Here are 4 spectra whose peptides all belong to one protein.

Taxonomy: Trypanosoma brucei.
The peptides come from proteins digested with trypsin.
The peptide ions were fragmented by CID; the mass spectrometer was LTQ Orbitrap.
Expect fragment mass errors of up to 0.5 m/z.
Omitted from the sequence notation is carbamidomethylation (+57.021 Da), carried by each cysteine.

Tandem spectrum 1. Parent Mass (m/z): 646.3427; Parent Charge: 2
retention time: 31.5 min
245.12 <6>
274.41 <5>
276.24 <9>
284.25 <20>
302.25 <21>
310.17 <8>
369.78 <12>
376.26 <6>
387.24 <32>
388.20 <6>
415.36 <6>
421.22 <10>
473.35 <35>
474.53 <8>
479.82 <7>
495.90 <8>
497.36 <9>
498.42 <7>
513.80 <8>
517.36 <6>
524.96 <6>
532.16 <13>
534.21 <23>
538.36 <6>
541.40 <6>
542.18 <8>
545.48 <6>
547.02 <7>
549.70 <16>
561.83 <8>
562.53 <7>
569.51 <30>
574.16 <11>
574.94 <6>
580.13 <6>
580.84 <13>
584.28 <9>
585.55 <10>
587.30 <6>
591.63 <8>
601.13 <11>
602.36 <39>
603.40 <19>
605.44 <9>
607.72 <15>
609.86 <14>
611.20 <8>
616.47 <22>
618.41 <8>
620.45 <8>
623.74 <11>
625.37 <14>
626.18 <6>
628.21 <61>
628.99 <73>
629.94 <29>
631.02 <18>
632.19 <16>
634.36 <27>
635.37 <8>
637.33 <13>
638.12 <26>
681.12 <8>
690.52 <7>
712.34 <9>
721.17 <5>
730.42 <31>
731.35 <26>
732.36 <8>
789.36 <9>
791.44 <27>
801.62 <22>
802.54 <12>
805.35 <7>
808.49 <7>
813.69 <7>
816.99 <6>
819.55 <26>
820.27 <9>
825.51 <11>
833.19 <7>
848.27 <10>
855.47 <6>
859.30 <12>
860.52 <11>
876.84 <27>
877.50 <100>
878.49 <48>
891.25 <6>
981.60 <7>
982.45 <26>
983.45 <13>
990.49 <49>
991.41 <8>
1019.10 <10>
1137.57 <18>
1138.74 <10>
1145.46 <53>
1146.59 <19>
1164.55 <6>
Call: GPFLFKEYYK
Reliability: near certain, 99%
Close rivals: none
Matched peaks: 310.17 = y(2) +YK, 473.35 = y(3) +Y, 602.36 = y(4) +E, 730.42 = y(5) +K, 877.50 = y(6) +F, 990.49 = y(7) +L, 495.90 = y(7)++, 1137.57 = y(8) +F, 569.51 = y(8)++, 302.25 = b(3) +GPF, 415.36 = b(4) +L, 562.53 = b(5) +F, 690.52 = b(6) +K, 819.55 = b(7) +E, 982.45 = b(8) +Y, 1145.46 = b(9) +Y, 584.28 = y(4)-H2O, 284.25 = b(3)-H2O, 387.24 = a(4), 637.33 = prec-H2O++, 474.53 = y(3) isotope, 603.40 = y(4) isotope, 878.49 = y(6) isotope, 983.45 = b(8) isotope, 991.41 = y(7) isotope, 1138.74 = y(8) isotope, 1146.59 = b(9) isotope

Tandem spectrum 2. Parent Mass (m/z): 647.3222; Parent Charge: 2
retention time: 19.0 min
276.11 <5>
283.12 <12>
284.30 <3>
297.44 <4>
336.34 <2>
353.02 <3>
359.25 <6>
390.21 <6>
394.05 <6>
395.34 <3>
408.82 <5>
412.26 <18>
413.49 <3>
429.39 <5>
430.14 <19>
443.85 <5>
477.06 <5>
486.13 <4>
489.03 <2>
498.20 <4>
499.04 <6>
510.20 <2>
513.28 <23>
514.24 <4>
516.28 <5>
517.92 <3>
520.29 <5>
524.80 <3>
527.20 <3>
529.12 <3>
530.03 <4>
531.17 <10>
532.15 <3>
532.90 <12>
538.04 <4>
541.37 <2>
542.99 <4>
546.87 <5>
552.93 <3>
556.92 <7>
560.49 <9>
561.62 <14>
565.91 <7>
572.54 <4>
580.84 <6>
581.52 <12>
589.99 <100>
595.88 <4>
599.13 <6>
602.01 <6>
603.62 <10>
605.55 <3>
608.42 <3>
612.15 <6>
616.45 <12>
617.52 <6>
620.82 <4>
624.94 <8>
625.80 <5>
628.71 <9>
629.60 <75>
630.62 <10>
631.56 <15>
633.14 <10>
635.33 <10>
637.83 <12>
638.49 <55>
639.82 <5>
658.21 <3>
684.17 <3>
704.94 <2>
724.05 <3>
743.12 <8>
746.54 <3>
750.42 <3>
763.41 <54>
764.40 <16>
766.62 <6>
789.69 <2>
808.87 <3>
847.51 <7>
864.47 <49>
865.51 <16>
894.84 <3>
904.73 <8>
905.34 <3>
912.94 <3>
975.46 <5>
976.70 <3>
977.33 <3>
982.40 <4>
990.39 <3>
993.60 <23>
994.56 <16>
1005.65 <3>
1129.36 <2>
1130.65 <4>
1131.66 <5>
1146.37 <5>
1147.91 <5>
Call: DGKETPYLNEK
Reliability: near certain, 99%
Close rivals: none
Matched peaks: 276.11 = y(2) +EK, 390.21 = y(3) +N, 763.41 = y(6) +PYL, 864.47 = y(7) +T, 993.60 = y(8) +E, 561.62 = y(9)++ +K, 589.99 = y(10)++ +G, 430.14 = b(4), 531.17 = b(5) +T, 975.46 = y(8)-H2O, 283.12 = b(3)-H2O, 412.26 = b(4)-H2O, 513.28 = b(5)-H2O, 638.49 = prec-H2O++, 532.15 = b(5) isotope, 764.40 = y(6) isotope, 865.51 = y(7) isotope, 994.56 = y(8) isotope

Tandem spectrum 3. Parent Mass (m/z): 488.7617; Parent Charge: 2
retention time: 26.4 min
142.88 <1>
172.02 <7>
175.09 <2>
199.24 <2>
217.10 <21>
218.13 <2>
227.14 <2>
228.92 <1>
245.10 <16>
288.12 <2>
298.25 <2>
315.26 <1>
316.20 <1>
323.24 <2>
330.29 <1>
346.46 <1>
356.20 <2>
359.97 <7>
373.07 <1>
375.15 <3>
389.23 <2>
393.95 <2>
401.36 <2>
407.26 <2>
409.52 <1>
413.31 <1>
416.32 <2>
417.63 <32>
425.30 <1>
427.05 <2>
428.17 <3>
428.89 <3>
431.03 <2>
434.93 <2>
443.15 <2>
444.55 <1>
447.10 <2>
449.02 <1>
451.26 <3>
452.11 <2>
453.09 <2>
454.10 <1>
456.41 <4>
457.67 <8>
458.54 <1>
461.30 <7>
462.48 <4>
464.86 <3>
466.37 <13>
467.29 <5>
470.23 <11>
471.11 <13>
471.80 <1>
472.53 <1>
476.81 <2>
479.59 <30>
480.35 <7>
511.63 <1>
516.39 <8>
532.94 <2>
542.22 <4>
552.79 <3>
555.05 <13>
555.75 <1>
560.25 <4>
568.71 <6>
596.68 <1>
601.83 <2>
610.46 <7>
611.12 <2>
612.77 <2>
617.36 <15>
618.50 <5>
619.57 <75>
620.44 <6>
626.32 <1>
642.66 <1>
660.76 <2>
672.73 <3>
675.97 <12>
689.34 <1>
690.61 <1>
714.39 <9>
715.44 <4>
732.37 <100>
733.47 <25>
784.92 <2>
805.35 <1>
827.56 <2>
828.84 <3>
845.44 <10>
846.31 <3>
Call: MIDTVELR
Reliability: near certain, 99%
Close rivals: none
Matched peaks: 288.12 = y(2) +LR, 516.39 = y(4) +VE, 617.36 = y(5) +T, 732.37 = y(6) +D, 845.44 = y(7) +I, 245.10 = b(2) +MI, 461.30 = b(4) +DT, 560.25 = b(5) +V, 714.39 = y(6)-H2O, 443.15 = b(4)-H2O, 542.22 = b(5)-H2O, 217.10 = a(2), 479.59 = prec-H2O++, 618.50 = y(5) isotope, 733.47 = y(6) isotope, 846.31 = y(7) isotope

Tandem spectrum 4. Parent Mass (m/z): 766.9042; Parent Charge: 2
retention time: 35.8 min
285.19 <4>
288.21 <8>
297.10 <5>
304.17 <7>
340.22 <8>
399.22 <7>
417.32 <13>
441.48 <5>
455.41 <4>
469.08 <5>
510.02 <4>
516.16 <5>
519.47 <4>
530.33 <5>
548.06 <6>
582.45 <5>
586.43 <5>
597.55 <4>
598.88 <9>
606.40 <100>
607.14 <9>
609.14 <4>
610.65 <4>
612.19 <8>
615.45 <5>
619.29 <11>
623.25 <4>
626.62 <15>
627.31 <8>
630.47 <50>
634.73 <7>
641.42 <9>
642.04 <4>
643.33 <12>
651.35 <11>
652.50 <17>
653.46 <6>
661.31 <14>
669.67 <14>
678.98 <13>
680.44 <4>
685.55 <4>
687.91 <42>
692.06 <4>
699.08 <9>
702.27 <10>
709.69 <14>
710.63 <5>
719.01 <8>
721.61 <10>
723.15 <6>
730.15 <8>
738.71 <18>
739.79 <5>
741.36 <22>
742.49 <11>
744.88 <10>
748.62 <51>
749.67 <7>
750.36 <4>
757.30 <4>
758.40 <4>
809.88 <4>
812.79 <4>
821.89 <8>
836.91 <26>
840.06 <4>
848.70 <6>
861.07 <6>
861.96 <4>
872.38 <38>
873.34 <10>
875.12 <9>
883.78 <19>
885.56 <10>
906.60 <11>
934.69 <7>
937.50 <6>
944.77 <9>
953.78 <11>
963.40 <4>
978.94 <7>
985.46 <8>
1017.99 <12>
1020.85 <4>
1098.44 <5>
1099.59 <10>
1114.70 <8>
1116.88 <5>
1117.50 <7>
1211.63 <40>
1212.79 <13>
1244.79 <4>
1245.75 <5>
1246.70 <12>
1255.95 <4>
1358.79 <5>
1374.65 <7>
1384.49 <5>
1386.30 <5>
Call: GTYPEILENVELR
Reliability: near certain, 99%
Close rivals: none
Matched peaks: 288.21 = y(2) +LR, 417.32 = y(3) +E, 630.47 = y(5) +NV, 872.38 = y(7) +LE, 985.46 = y(8) +I, 1114.70 = y(9) +E, 1211.63 = y(10) +P, 606.40 = y(10)++, 1374.65 = y(11) +Y, 687.91 = y(11)++, 738.71 = y(12)++ +T, 661.31 = b(6), 1245.75 = b(11), 1358.79 = b(12) +L, 399.22 = y(3)-H2O, 741.36 = y(6)-H2O, 304.17 = b(3)-H2O, 530.33 = b(5)-H2O, 643.33 = b(6)-H2O, 885.56 = b(8)-H2O, 1099.59 = b(10)-NH3, 742.49 = y(6)-H2O isotope, 873.34 = y(7) isotope, 1212.79 = y(10) isotope

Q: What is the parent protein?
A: Fatty acyl CoA synthetase, putative (Tb10.70.4200, Q38BS1).

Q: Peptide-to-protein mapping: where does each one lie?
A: DGKETPYLNEK (409-419), MIDTVELR (486-493), GPFLFKEYYK (516-525), GTYPEILENVELR (625-637).

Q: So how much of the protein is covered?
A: Of 703 residues, they cover 42 (6%).